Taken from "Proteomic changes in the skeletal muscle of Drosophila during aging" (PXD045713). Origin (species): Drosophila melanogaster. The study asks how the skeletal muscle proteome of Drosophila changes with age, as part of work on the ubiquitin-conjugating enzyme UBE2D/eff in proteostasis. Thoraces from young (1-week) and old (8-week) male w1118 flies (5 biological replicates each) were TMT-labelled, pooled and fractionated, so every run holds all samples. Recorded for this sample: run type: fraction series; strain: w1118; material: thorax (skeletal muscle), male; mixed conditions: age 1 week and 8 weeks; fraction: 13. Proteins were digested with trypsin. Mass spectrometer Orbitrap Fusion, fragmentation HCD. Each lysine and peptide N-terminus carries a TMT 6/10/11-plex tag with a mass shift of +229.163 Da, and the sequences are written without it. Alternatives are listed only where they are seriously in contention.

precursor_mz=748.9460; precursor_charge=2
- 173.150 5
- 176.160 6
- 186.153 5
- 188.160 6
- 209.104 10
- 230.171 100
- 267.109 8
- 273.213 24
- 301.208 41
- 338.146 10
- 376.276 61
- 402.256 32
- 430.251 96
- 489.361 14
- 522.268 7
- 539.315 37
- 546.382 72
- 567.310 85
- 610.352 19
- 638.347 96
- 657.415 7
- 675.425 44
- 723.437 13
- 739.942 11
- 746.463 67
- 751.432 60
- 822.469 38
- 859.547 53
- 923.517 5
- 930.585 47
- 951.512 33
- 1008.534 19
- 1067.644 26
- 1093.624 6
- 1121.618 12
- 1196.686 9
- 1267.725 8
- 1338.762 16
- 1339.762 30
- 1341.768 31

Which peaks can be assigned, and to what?
209.104 = internal-HA; 230.171 = tag ion; 267.109 = internal-EH; 273.213 = a1; 301.208 = b1; 338.146 = internal-EHA; 376.276 = y1; 402.256 = a2; 430.251 = b2; 489.361 = y2; 539.315 = a3; 546.382 = y3; 567.310 = b3; 610.352 = a4; 638.347 = b4; 657.415 = y4-H2O; 675.425 = y4; 723.437 = a5; 739.942 = precursor-H2O(2+); 746.463 = y5; 751.432 = b5; 822.469 = b6; 859.547 = y6; 923.517 = a7; 930.585 = y7; 951.512 = b7; 1008.534 = b8; 1067.644 = y8; 1093.624 = a9; 1121.618 = b9; 1196.686 = y9

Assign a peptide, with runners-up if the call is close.
AEHALAEGLK
Confidence: 99%

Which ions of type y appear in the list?
y1, y2, y3, y4, y5, y6, y7, y8 and y9.

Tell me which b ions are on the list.
b1, b2, b3, b4, b5, b6, b7, b8 and b9.